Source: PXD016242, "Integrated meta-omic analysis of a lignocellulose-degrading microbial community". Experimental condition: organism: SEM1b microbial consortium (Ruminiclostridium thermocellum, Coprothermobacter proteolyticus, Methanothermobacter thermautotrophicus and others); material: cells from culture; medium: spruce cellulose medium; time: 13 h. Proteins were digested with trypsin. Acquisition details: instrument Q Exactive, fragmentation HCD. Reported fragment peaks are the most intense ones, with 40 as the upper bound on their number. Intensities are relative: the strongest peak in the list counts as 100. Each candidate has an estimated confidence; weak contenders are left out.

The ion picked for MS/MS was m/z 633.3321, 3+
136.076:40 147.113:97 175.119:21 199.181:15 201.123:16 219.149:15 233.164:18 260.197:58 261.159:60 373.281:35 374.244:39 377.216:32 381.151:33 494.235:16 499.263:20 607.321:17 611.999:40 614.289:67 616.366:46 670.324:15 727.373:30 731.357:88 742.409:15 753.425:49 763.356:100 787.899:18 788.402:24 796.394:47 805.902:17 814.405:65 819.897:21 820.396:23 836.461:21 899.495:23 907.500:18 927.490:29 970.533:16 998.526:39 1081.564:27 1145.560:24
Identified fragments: y1 at 147.113; y2 at 260.197; y3 at 373.281; y6 at 616.366; y7 at 753.425; y7^2 at 377.216; b4 at 499.263; b5 at 614.289; b6 at 727.373; b7 at 814.405; b8 at 927.490; b9 at 998.526; b10 at 1145.560; b12^2 at 670.324; b14^2 at 763.356; b15^2 at 819.897; y8-CH4SO at 836.461; y9-CH4SO at 907.500; y15-H2O^2 at 805.902; b7-H2O at 796.394; b10-CH4SO at 1081.564; a8 at 899.495; a9 at 970.533; p-CH4SO^3 at 611.999; internal-LS at 201.123; internal-HGAD at 381.151; b15^2 isotope at 820.396
First choice: LRNDDLSLAM(+15.99)HGADLLK, almost certain, 99%
Modifications: oxidation on M10 | Monoisotopic mass: 1896.9727 Da | Error: +0.9 ppm | Explained intensity: 72% | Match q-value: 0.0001 | Source protein: Methylthioribose-1-phosphate isomerase (gcn, B5Y9H1) | Protein's organism: Coprothermobacter proteolyticus | Precursor neutral mass: 1896.974 Da